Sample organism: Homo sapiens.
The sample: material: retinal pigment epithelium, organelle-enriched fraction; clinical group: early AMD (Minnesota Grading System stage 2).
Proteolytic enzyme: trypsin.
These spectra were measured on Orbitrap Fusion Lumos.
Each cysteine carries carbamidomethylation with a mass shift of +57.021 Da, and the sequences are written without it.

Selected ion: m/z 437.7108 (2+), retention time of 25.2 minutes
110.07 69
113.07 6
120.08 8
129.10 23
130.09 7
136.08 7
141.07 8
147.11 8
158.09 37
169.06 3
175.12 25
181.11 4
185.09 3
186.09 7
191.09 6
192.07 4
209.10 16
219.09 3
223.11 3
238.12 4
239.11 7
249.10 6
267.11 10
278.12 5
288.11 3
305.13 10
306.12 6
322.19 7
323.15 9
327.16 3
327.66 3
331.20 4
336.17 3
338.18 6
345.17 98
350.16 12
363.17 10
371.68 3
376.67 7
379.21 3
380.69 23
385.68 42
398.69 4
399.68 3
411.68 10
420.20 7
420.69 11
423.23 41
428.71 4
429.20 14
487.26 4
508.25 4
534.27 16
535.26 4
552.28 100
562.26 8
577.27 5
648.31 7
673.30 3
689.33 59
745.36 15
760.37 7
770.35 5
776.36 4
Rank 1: NAHETFR
Confidence in the match: 0.99
Other possibilities: none
PTMs: none | Chemical formula: C37H55N13O12 | Theoretical neutral mass: 873.4093 Da | Bond coverage: 6 of 6 | Protein's organism: Homo sapiens | Measured neutral mass: 873.407 Da | Stretches of unproven order: none
What each peak is: 110.07 is immonium H, 120.08 is immonium F, 158.09 is a2, 169.06 is b2-17, 175.12 is y1, 181.11 is internal-AH-28, 186.09 is b2, 209.10 is internal-AH, 239.11 is internal-HE-28, 249.10 is internal-HE-18, 267.11 is internal-HE, 305.13 is b3-18, 306.12 is b3-17, 322.19 is y2, 323.15 is b3, 336.17 is y5-18^2, 345.17 is y5^2, 371.68 is y6-18^2, 380.69 is y6^2, 423.23 is y3, 429.20 is p-17^2, 534.27 is y4-18, 552.28 is y4, 689.33 is y5, 760.37 is y6